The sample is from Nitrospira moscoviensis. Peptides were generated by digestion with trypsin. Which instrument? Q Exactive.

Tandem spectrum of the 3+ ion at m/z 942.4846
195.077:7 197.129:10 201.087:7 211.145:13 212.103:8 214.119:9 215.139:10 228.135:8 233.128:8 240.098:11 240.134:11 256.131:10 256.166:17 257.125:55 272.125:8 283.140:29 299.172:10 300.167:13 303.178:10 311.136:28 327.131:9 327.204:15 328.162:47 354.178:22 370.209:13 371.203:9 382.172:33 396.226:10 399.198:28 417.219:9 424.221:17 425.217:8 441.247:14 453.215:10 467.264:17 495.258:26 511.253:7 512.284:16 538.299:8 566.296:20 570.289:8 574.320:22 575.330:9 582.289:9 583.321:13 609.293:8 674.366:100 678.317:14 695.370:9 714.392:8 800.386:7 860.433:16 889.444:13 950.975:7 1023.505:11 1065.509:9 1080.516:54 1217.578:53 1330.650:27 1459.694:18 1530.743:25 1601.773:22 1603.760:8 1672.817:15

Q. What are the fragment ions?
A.
y4+: 417.219
y6+: 674.366
y8+: 860.433
y9+: 1023.505
y10+: 1080.516
y11+: 1217.578
y11++: 609.293
y12+: 1330.650
y13+: 1459.694
y14+: 1530.743
y15+: 1601.773
y16+: 1672.817
y21++: 1065.509
b3+: 257.125
b4+: 328.162
b5+: 399.198
b6+: 512.284
b7+: 583.321
b3-NH3+: 240.098
b4-NH3+: 311.136
b5-NH3+: 382.172
b6-NH3+: 495.258
b7-NH3+: 566.296
a4+: 300.167
a5+: 371.203
int. PV: 197.129
int. AE: 201.087
int. AAA: 214.119
int. LT: 215.139
int. GGL: 228.135
int. AAL: 256.166
int. AAE: 272.125
int. GGLA: 299.172
int. AALA: 327.204
int. NAAL: 370.209

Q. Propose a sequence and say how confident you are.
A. AANAALALTEGGLAAAEIHGYADTRPVMA
Match probability: 0.99

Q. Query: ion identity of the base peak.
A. At m/z 674.366 the ion is y6+, which denotes the last 6 residues (TRPVMA), charge 1+.

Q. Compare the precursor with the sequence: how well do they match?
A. The error is +5.0 ppm relative to the theoretical m/z of 942.4799.

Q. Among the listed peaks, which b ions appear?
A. b3, b4, b5, b6 and b7.